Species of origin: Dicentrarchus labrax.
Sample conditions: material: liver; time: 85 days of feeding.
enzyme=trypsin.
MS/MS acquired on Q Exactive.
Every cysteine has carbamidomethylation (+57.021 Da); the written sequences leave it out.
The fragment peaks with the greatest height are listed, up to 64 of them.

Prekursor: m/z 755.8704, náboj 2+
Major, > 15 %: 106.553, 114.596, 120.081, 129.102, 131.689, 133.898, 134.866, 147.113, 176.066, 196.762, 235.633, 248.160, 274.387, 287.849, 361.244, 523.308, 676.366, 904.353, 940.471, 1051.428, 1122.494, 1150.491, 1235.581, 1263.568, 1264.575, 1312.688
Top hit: RNECENTFVLTK
Reliability: 90%
Also possible: none
PTMs: only the fixed ones | Elemental formula: C63H103N19O22S | Explained intensity: 66%
Fragment assignments: [(120.08, "imm F"), (129.10, "y1-H2O"), (147.11, "y1"), (248.16, "y2"), (361.24, "y3"), (904.35, "b7"), (1051.43, "b8"), (1122.49, "a9"), (1150.49, "b9"), (1235.58, "a10"), (1263.57, "b10"), (1264.58, "b10 isotope")]